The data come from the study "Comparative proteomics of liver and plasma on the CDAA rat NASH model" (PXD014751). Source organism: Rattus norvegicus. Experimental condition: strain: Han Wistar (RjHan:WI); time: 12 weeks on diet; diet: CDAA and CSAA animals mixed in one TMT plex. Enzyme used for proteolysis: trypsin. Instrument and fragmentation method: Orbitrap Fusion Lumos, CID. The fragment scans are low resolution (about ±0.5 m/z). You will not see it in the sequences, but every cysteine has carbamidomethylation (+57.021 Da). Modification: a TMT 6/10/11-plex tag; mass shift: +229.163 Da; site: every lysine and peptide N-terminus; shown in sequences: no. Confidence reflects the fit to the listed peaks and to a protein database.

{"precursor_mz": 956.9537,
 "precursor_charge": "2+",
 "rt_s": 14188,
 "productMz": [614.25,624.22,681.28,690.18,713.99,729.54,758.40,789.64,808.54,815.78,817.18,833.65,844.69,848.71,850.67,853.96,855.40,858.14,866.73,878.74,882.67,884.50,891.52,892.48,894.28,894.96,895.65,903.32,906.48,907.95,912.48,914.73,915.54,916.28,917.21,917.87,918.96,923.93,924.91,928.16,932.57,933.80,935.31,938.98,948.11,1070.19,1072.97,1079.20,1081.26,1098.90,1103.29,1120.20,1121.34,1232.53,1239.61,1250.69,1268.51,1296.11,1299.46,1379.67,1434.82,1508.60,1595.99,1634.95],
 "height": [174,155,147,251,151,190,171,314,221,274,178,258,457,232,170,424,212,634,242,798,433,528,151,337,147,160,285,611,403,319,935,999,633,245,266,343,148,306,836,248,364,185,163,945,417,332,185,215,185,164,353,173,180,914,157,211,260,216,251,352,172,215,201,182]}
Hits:
- DLGVDETCLFESEGL	0.70
Measured neutral mass: 1911.893 Da
Interpreted peaks: 614.25 -> b4; 681.28 -> y6; 729.54 -> b5; 858.14 -> b6; 948.11 -> prec-H2O++; 1232.53 -> b9; 1299.46 -> y11; 1379.67 -> b10; 1508.60 -> b11